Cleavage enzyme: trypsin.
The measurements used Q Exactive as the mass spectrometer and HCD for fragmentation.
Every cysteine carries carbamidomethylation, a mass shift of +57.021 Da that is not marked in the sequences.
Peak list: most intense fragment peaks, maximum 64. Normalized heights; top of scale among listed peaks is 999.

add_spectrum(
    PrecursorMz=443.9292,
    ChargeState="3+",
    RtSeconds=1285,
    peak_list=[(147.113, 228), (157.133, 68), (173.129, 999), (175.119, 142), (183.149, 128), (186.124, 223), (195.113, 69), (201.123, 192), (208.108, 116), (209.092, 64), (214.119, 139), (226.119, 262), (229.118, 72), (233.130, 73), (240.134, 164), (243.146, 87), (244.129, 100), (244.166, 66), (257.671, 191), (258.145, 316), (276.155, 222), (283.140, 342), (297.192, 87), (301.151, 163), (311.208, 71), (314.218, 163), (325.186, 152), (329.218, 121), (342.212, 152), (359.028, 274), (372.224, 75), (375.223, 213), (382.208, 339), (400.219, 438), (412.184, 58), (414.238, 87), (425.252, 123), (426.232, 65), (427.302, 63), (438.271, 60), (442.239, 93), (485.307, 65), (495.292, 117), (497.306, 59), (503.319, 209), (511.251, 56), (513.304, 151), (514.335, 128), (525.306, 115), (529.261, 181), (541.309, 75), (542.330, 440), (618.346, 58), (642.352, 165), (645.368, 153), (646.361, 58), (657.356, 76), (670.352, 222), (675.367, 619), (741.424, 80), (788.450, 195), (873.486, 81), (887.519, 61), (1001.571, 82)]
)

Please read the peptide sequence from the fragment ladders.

Taking the precursor at m/z 443.9292 with its charge of 3+, we get a neutral mass of 1328.766 Da.

y ions: C-terminus first, starting mass water plus a proton (19.018):
y1 147.113: +128.095 = K
y2 276.155: +129.042 = E
y3 375.223: +99.068 = V
y4 503.319: +128.096 = K
y5 618.346: +115.027 = D
y6 675.367: +57.021 = G
y7 788.450: +113.083 = L/I
y8 887.519: +99.069 = V
y9 1001.571: +114.052 = N
Last y ion to MH+: 328.20 = an unresolved gap

The b series is read from the N-terminus and starts from a proton (1.007):
b2 201.123: +200.116 = a gap that may be L/I + S, or T + V (this step gives no order)
b3 329.218: +128.095 = K
b5 542.330: +213.112 = a gap that may be G + R, or N + V (this step gives no order)

So far the sequence reads {200.116}KNVLGDKVEK, with masses in place of the unread parts. L is written for L/I.

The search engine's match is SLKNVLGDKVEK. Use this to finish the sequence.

Gap 200.116 -> SL (200.116)
The peptide's calculated mass is 1328.766 Da.

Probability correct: 99%
Ions assigned: 173.129: a2+; 675.367: y6+; 542.330: b5+; 400.219: int GDKV; 258.145: y2-H2O+; 147.113: y1+; 186.124: int NV-CO; 276.155: y2+; 375.223: y3+; 503.319: y4+; 788.450: y7+; 201.123: b2+; 301.151: int GDK; 342.212: int KNV; 214.119: int NV; 514.335: a5+; 425.252: b4-H2O+; 329.218: b3+; 525.306: b5-NH3+; 244.129: int DK; 243.146: int KN; 414.238: b8++; 1001.571: y9+; 657.356: y6-H2O+; 229.118: int VE; 311.208: b3-H2O+; 426.232: b4-NH3+; 485.307: y4-H2O+; 887.519: y8+; 618.346: y5+